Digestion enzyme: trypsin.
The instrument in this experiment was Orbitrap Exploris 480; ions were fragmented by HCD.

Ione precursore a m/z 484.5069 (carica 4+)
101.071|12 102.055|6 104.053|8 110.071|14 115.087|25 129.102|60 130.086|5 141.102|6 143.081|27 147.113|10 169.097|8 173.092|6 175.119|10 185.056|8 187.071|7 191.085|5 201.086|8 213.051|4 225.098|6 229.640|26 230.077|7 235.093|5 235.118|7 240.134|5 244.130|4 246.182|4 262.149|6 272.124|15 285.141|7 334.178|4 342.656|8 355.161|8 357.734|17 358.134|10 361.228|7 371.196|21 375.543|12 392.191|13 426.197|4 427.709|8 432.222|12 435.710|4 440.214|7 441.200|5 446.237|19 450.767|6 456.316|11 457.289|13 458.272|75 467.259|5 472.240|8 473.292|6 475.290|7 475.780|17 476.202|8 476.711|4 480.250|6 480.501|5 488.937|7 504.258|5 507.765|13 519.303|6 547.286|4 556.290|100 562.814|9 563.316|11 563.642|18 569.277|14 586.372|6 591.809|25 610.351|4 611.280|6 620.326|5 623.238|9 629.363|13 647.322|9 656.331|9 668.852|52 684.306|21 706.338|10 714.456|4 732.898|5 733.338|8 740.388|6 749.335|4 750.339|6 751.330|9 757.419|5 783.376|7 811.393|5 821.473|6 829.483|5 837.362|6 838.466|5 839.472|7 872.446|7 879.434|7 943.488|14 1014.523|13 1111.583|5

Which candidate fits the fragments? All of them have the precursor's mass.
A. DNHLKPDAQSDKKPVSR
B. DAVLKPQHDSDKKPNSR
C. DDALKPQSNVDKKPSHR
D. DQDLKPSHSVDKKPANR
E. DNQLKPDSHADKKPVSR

DNQLKPDSHADKKPVSR, option E.

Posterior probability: 99%
Peaks accounted for:
175.119 y1
262.149 y2
458.272 y4
229.640 y4(2+)
586.372 y5
714.456 y6
357.734 y6(2+)
829.483 y7
450.767 y8(2+)
562.814 y10(2+)
375.543 y10(3+)
620.326 y11(2+)
668.852 y12(2+)
446.237 y12(3+)
732.898 y13(2+)
488.937 y13(3+)
230.077 b2
358.134 b3
811.393 b7
611.280 b11(2+)
213.051 b2-NH3
441.200 b8-NH3(2+)
480.250 precursor-NH3(4+)
623.238 int PDSHAD
101.071 imm. Q
110.071 imm. H
480.501 precursor-NH3(4+)+i
563.316 y10(2+)+i
Another precursor seems to contribute: AAEAPAADQPKQEK, 3+, precursor 485.25. Ions: b2 143.081, y1 147.113, b3 272.124, b5 440.214, y5 629.363, y6 757.419, y7 872.446, y8 943.488, y9 1014.523